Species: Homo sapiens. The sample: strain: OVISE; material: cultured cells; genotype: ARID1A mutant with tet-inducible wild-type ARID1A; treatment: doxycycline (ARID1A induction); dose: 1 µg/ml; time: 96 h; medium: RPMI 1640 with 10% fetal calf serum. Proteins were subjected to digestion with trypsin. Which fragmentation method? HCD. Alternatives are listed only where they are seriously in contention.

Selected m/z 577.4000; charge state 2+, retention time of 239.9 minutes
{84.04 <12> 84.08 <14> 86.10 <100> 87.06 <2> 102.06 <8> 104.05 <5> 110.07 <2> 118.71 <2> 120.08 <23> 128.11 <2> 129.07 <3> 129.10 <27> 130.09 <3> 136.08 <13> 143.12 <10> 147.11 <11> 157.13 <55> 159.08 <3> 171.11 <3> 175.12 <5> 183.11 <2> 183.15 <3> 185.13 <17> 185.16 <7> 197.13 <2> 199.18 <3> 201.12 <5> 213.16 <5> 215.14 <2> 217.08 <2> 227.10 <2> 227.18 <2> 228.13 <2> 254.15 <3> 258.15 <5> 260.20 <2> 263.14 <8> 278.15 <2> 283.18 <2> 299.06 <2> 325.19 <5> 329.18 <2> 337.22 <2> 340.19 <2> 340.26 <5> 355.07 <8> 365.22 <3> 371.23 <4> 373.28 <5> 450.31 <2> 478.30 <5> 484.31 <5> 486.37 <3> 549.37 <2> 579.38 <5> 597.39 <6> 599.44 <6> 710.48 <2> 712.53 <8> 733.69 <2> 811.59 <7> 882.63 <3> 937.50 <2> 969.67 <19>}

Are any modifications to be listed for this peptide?
No modifications to list.

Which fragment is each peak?
147.11 [y1], 260.20 [y2], 373.28 [y3], 486.37 [y4], 599.44 [y5], 712.53 [y6], 811.59 [y7], 882.63 [y8], 969.67 [y9], 185.13 [b2], 129.10 [y1-H2O], 130.09 [y1-NH3], 254.15 [b3-H2O], 325.19 [b4-H2O], 157.13 [a2], 143.12 [internal-AV-CO], 159.08 [internal-SA], 171.11 [internal-AV], 183.11 [internal-IS-H2O], 185.16 [internal-VL-CO], 199.18 [internal-LL-CO], 201.12 [internal-IS], 213.16 [internal-VL], 227.18 [internal-LL], 258.15 [internal-SAV], 340.26 [internal-LLL], 371.23 [internal-ISAV], 84.08 [K-NH3 immonium], 86.10 [L/I immonium]

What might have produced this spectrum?
AISAVLLLLLK, confident

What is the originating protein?
Striatin-interacting protein 1 (STRIP1, Q5VSL9), residues 577 to 587.